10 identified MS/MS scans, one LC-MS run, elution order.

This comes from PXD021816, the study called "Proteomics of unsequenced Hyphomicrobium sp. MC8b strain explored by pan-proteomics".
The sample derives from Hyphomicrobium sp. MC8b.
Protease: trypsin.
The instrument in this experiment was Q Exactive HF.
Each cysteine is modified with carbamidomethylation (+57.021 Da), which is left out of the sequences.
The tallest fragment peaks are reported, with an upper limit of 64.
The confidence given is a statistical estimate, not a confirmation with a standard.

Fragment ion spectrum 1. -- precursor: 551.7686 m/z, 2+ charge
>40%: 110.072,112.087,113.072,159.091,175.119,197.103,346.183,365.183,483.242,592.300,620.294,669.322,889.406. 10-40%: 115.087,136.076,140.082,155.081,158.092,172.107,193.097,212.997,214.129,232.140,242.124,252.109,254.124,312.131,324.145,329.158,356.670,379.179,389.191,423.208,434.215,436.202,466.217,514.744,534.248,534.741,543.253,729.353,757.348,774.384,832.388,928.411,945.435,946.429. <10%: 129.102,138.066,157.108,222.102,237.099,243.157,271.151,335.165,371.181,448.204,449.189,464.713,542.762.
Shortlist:
  GRGYWHNGR | 0.99
Monoisotopic mass: 1101.5217 Da; Measured neutral mass: 1101.523 Da; Order taken from the database: G1-R2
Assignments:
Imm-H: 110.072
Imm-R-NH3: 112.087
Imm-Y: 136.076
y1-H2O: 157.108
y1-NH3: 158.092
Imm-W: 159.091
y1: 175.119
b2-NH3: 197.103
b2: 214.129
y2: 232.140
y4++: 242.124
a3: 243.157
internal HN: 252.109
b3-NH3: 254.124
b3: 271.151
internal WH: 324.145
y3-NH3: 329.158
y5++: 335.165
y3: 346.183
b6++: 379.179
b4: 434.215
b7++: 436.202
b8++: 464.713
y4-NH3: 466.217
y4: 483.242
y8-NH3++: 514.744
precursor-H2O++: 542.762
precursor-NH3++: 543.253
a5: 592.300
b5: 620.294
y5: 669.322
a6: 729.353
b6: 757.348
y6: 832.388
y7: 889.406
b8: 928.411

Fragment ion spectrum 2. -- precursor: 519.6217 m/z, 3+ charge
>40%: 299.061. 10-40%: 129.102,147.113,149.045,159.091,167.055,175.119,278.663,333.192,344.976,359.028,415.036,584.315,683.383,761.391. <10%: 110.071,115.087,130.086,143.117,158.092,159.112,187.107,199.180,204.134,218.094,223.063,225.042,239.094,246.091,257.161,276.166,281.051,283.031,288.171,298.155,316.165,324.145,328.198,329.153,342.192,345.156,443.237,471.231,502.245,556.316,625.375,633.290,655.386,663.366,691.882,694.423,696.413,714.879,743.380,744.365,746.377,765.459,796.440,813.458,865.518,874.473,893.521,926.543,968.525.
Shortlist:
  GQRELVIGDRQTGK | 0.99
Monoisotopic mass: 1555.8431 Da; Measured neutral mass: 1555.843 Da; Order taken from the database: G1-R3, G8-D9, R10-T12
Assignments:
y1-H2O: 129.102
y1-NH3: 130.086
y1: 147.113
a2: 158.092
y2-NH3: 187.107
y2: 204.134
b6-H2O++: 333.192
b3: 342.192
a4: 443.237
b4: 471.231
a5: 556.316
b5: 584.315
a6: 655.386
b6: 683.383
y7-H2O: 743.380
y7-NH3: 744.365
y7: 761.391
y8: 874.473
b9: 968.525

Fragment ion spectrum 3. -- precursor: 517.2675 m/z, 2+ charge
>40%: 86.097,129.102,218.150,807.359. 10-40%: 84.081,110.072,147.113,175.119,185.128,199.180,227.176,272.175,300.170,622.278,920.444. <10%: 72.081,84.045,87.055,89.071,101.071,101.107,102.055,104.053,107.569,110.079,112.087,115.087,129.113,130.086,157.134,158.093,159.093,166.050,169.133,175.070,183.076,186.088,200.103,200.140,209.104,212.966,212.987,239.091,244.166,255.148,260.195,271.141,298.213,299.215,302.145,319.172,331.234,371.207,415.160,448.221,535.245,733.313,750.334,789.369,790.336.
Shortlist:
  ILGQSSEGSR | 0.99
Monoisotopic mass: 1032.5200 Da; Measured neutral mass: 1032.520 Da; Order taken from the database: S6-E7, G8-S9
Assignments:
Imm-E-H2O: 84.045
Imm-L/I: 86.097
Imm-Q: 101.071
Imm-E: 102.055
Imm-R-NH3: 112.087
Imm-R: 129.113
y1-NH3: 158.093
internal SS: 175.070
y1: 175.119
internal GQ: 186.088
a2: 199.180
b2: 227.176
y3-NH3: 302.145
y3: 319.172
y5: 535.245
y6: 622.278
y7-NH3: 733.313
y7: 750.334
y8-NH3: 790.336
y8: 807.359
y9: 920.444

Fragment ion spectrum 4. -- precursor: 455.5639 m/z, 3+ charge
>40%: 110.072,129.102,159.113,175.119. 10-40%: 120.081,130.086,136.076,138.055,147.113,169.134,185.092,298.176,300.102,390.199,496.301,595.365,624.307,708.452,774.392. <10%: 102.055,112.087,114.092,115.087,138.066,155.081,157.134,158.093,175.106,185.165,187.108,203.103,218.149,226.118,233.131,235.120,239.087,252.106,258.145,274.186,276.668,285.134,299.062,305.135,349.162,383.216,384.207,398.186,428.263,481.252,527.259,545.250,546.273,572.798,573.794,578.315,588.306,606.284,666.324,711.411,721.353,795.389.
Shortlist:
  M(ox)IHFVPPHNEK | 0.98
Monoisotopic mass: 1363.6707 Da; Measured neutral mass: 1363.670 Da; Order taken from the database: M1-H3, N9-E10
Assignments:
Imm-E: 102.055
Imm-H: 110.072
Imm-F: 120.081
y1-H2O: 129.102
y1-NH3: 130.086
y1: 147.113
a2: 233.131
y2-H2O: 258.145
internal PHN: 349.162
y3: 390.199
b3: 398.186
b4-CH4SO: 481.252
y4: 527.259
b4: 545.250
y5: 624.307
y6: 721.353
Further peaks fit a co-eluting peptide: TTLVIAHR/2 at m/z 455.78, with y1 175.119, b2 203.103, y3 383.216, y4 496.301, y5 595.365, y6 708.452

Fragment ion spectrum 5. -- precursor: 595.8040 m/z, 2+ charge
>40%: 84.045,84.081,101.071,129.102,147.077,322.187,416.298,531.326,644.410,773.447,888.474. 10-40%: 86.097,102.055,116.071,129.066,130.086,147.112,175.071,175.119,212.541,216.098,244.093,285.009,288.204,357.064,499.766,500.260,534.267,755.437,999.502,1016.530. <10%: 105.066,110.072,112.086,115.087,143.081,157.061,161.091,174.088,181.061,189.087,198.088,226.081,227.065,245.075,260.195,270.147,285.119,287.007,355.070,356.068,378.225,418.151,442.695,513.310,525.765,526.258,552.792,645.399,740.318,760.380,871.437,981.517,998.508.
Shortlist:
  SSQDEIDRLK | 0.99
Monoisotopic mass: 1189.5939 Da; Measured neutral mass: 1189.593 Da; Order taken from the database: none
Assignments:
Imm-E-H2O: 84.045
Imm-K-NH3: 84.081
Imm-L/I: 86.097
Imm-Q: 101.071
Imm-E: 102.055
Imm-R-NH3: 112.086
y1-H2O: 129.102
y1-NH3: 130.086
a2: 147.077
y1: 147.112
b2-H2O: 157.061
b2: 175.071
internal SQ-H2O: 198.088
internal SQ: 216.098
internal DE-H2O: 227.065
internal QD: 244.093
internal DE: 245.075
y2: 260.195
b3-H2O: 285.119
y6-H2O++: 378.225
y3: 416.298
b4: 418.151
y8-H2O++: 499.766
y8-NH3++: 500.260
y4-H2O: 513.310
y4: 531.326
y5: 644.410
y6-H2O: 755.437
y6: 773.447
y7-NH3: 871.437
y7: 888.474
y8-H2O: 998.508
y8-NH3: 999.502
y8: 1016.530

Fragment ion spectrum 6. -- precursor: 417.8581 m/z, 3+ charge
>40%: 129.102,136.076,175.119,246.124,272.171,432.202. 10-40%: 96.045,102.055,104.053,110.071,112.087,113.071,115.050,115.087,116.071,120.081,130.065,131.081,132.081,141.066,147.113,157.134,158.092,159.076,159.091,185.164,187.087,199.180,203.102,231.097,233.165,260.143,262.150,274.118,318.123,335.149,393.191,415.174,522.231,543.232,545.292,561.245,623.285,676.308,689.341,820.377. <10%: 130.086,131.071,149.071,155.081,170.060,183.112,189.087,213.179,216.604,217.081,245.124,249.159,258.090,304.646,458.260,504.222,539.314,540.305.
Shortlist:
  GTSWMKEPCR | 0.99
Monoisotopic mass: 1250.5536 Da; Measured neutral mass: 1250.552 Da; Order taken from the database: G1-T2, S3-M5
Assignments:
Imm-E: 102.055
Imm-M: 104.053
Imm-R-NH3: 112.087
a2: 131.081
b2-H2O: 141.066
y1-NH3: 158.092
b2: 159.076
Imm-W: 159.091
y1: 175.119
y3++: 216.604
y2-NH3: 318.123
y2: 335.149
y3-NH3: 415.174
y3: 432.202
y4-H2O: 543.232
y4: 561.245
y5: 689.341

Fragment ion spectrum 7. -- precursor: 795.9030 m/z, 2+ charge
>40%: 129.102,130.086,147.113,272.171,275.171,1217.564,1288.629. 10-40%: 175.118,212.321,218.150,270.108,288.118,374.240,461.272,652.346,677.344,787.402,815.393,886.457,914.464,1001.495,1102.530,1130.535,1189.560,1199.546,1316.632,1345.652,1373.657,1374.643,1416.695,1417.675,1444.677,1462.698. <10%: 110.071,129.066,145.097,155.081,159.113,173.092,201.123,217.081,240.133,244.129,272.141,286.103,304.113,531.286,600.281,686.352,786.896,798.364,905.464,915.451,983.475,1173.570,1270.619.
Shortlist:
  ATDLEREVSESVGAK | 0.99
Monoisotopic mass: 1589.7897 Da; Measured neutral mass: 1589.791 Da; Order taken from the database: A1-T2, L4-E5
Assignments:
internal GA: 129.066
y1-H2O: 129.102
y1-NH3: 130.086
a2: 145.097
y1: 147.113
b2-H2O: 155.081
b2: 173.092
y2-NH3: 201.123
internal TD: 217.081
y2: 218.150
internal SVG: 244.129
b3-H2O: 270.108
y3: 275.171
internal SES-H2O: 286.103
b3: 288.118
internal SES: 304.113
y4: 374.240
y5: 461.272
y10++: 531.286
b11-H2O++: 600.281
y12++: 652.346
y7: 677.344
b6: 686.352
precursor-H2O++: 786.896
b7-NH3: 798.364
b7: 815.393
a8: 886.457
y9: 905.464
b8: 914.464
b9-H2O: 983.475
b9: 1001.495
a10: 1102.530
b10: 1130.535
y11-NH3: 1173.570
b11-H2O: 1199.546
b11: 1217.564
a12: 1288.629
b12: 1316.632
a13: 1345.652
b13: 1373.657
a14: 1416.695
b14: 1444.677

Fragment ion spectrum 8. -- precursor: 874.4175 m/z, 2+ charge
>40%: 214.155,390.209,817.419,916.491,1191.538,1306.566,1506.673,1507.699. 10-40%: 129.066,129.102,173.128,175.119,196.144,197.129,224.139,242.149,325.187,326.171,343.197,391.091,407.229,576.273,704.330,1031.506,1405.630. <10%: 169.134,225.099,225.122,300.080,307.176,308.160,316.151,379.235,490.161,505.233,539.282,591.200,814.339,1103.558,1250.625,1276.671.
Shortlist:
  QITVDCDVIQADGGTR | 0.99
Monoisotopic mass: 1746.8207 Da; Measured neutral mass: 1746.820 Da; Order taken from the database: Q1-I2, G13-T15
Assignments:
y1: 175.119
a2: 214.155
b2-H2O: 224.139
b2-NH3: 225.122
b2: 242.149
internal TVD: 316.151
b3-H2O: 325.187
b3-NH3: 326.171
b3: 343.197
y4: 390.209
internal DCD: 391.091
internal VDCD: 490.161
y5: 505.233
b5-H2O: 539.282
y6: 576.273
y7: 704.330
b7-H2O: 814.339
y8: 817.419
y9: 916.491
y10: 1031.506
y11: 1191.538
y12: 1306.566
y13: 1405.630
y14: 1506.673

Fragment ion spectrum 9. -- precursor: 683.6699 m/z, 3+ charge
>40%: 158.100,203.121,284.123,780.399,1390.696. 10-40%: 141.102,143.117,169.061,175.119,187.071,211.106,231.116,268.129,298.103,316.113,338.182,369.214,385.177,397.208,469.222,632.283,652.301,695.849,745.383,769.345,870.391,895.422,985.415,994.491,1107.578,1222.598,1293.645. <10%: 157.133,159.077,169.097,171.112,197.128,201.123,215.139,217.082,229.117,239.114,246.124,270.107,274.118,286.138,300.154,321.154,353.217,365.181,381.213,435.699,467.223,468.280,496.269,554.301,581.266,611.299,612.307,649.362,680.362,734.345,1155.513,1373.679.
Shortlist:
  MVEGEIPADLVDKANEYR | 0.99
Monoisotopic mass: 2047.9885 Da; Measured neutral mass: 2047.988 Da; Order taken from the database: M1-V2, E3-I6
Assignments:
internal PA-CO: 141.102
internal EG-CO: 159.077
internal EG-H2O: 169.061
internal PA: 169.097
y1: 175.119
internal EG: 187.071
internal VE-CO: 201.123
a2: 203.121
internal VE-H2O: 211.106
internal VE: 229.117
b2: 231.116
internal VEG-H2O: 268.129
internal PAD: 284.123
internal VEG: 286.138
internal EGE-H2O: 298.103
internal GEI: 300.154
internal EGE: 316.113
y2-NH3: 321.154
y2: 338.182
internal GEIP: 397.208
y3: 467.223
y4: 581.266
internal PADLVD: 611.299
y5: 652.301
y12++: 695.849
y6: 780.399
y7: 895.422
y8: 994.491
y9: 1107.578
y10: 1222.598
y11: 1293.645
y12-NH3: 1373.679
y12: 1390.696

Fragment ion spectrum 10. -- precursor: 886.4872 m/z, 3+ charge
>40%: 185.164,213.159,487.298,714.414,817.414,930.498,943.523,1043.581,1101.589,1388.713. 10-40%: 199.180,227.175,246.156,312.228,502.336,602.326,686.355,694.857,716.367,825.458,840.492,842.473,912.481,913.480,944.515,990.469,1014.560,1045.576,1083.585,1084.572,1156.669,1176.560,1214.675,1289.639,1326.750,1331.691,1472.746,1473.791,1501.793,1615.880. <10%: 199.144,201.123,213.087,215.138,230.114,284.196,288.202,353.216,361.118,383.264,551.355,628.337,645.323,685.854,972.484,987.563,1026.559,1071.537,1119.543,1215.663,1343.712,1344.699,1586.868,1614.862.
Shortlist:
  VISVGRLDFNTEGLLLLTNDGALAR | 0.90
Monoisotopic mass: 2656.4548 Da; Measured neutral mass: 2656.440 Da; Order taken from the database: V1-I2, S3-D8, N10-E12, G21-L23, A24-R25
Assignments:
a2: 185.164
internal LL-CO: 199.180
internal IS: 201.123
b2: 213.159
internal LT: 215.138
internal LL: 227.175
y2: 246.156
internal GLL: 284.196
y5: 487.298
y6: 602.326
b13-H2O++: 685.854
b13-H2O++ 13C: 686.355
b13++: 694.857
y7: 716.367
y8: 817.414
b8: 840.492
y9-H2O: 912.481
y9-NH3: 913.480
y9: 930.498
b9: 987.563
y10-NH3: 1026.559
y10: 1043.581
b10-H2O: 1083.585
b10-NH3: 1084.572
y11: 1156.669
b12: 1331.691
b13: 1388.713
b14: 1501.793